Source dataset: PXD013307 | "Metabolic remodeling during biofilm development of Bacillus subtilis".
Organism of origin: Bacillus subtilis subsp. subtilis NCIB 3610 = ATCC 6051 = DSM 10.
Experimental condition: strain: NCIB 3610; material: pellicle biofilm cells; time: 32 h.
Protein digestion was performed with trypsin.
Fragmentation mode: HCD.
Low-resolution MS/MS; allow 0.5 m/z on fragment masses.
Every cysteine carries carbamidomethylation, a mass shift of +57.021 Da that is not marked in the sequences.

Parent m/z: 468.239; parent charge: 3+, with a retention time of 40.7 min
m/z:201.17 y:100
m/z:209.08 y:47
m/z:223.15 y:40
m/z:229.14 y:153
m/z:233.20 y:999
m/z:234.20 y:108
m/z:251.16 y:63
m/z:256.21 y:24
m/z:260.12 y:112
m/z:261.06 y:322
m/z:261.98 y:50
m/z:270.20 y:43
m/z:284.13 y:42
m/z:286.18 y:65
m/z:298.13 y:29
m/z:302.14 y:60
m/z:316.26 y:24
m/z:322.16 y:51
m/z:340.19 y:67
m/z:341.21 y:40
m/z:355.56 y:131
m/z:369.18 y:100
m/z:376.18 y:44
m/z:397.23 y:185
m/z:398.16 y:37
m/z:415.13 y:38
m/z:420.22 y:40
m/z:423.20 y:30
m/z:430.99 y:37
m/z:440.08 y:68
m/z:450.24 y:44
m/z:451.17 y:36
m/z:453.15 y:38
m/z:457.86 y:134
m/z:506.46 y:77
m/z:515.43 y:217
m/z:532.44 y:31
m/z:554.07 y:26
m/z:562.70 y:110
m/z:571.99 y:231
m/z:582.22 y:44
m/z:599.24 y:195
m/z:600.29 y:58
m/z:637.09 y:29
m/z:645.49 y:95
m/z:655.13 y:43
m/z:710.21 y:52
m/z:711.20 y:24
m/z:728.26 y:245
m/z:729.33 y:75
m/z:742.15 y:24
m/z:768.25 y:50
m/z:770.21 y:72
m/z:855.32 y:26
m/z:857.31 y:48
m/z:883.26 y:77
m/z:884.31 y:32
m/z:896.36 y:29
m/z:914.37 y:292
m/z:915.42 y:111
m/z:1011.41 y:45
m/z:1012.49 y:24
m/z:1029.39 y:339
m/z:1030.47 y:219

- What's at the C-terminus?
  K, that is, lysine.

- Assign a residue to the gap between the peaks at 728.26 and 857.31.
  Observed 129.05, residue mass 129.04, matched to glutamate (E).

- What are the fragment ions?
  {"y2": 260.12, "y3": 397.23, "y5": 599.24, "y6": 728.26, "y7": 857.31, "y8": 914.37, "y8^2": 457.86, "y9": 1029.39, "y9^2": 515.43, "y10^2": 571.99, "y11^2": 645.49, "b2": 261.06, "y4-18": 450.24, "y5-17": 582.22, "y6-18^2": 355.56, "y8-18": 896.36, "y9-18": 1011.41, "y10-18^2": 562.70, "a2": 233.20, "y3 isotope": 398.16, "y5 isotope": 600.29, "y6 isotope": 729.33, "y8 isotope": 915.42, "y9-18 isotope": 1012.49, "y9 isotope": 1030.47}

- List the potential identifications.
  LFLDGEEMAHIK (0.99)